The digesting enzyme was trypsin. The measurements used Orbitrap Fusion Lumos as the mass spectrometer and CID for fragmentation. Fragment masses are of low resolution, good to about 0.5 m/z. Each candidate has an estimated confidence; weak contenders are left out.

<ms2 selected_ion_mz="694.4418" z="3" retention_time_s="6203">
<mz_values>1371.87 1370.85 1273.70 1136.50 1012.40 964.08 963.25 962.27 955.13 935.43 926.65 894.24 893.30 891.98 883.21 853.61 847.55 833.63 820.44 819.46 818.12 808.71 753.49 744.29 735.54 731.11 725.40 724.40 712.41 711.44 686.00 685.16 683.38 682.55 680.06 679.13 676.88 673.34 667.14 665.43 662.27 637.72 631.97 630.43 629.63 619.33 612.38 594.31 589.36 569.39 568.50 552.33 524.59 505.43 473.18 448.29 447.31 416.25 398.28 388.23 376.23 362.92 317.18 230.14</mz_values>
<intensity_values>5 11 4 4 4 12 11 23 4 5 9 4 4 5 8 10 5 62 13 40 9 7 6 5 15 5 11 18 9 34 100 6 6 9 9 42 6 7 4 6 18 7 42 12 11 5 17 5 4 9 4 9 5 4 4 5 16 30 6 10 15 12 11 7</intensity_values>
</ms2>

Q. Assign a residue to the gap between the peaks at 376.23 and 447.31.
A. gap=71.08; residue=alanine (A); residue mass=71.04

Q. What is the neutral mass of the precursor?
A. Computed: 2080.304 Da. Method: (m/z − 1.00728) × 3.

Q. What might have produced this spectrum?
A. (tmt)-SVPVVPPK(tmt)PQFAK(tmt) [confident]

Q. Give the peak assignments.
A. 686.00: y8²⁺, 833.63: y11²⁺, 631.97: b8²⁺, 819.46: y5, 711.44: b5, 416.25: b2, 612.38: b4, 447.31: y2, 735.54: y9²⁺ or b10-H2O²⁺, 376.23: y1, 820.44: y5 M+1, 1370.85: y8, 317.18: b1, 388.23: a2, 853.61: b12²⁺, 712.41: b5 M+1, 818.12: b11²⁺, 883.21: y12²⁺, 398.28: b2-H2O, 448.29: y2 M+1, 1371.87: y8 M+1, 1273.70: y7